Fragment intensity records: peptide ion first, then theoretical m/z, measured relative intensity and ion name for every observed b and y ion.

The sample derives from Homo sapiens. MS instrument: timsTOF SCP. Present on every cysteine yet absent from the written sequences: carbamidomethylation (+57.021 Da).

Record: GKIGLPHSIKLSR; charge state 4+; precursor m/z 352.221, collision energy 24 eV
262.151	41	y2
375.235	35	y3
420.756	82	y7(2+)
469.283	22	y8(2+)
469.313	60	b5
503.330	47	y4
554.335	36	y10(2+)
616.414	100	y5
703.446	68	y6
840.505	44	y7
937.558	17	y8

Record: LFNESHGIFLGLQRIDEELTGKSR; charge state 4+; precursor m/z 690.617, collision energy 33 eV
261.160	54	b2
274.661	50	y5(2+)
390.246	45	y3
393.182	69	b7(2+)
395.725	48	y7(2+)
447.267	100	y4
460.246	45	y8(2+)
548.315	46	y5
608.311	27	b11(2+)
652.352	27	y11(2+)
661.399	30	y6
664.854	46	b12(2+)
716.381	34	y12(2+)
728.336	61	b6
772.923	85	y13(2+)
785.358	7	b7
801.434	58	y14(2+)
857.976	35	y15(2+)
898.442	21	b8
919.484	38	y8
985.510	6	b17(2+)
1016.563	44	y18(2+)
1034.511	7	y9
1158.594	18	b10

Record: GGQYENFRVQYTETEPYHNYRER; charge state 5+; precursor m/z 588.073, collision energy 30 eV
243.109	20	b3
369.188	21	y5(2+)
406.172	20	b4
437.718	49	y6(2+)
460.263	12	y3
519.249	54	y7(2+)
526.251	34	b9(2+)
567.776	100	y8(2+)
590.281	12	b10(2+)
632.297	25	y9(2+)
649.258	23	b6
682.821	24	y10(2+)
737.369	13	y5
747.342	19	y11(2+)
786.857	21	b13(2+)
797.866	9	y12(2+)
874.428	6	y6
879.398	9	y13(2+)
1134.544	16	y8
1179.554	7	b10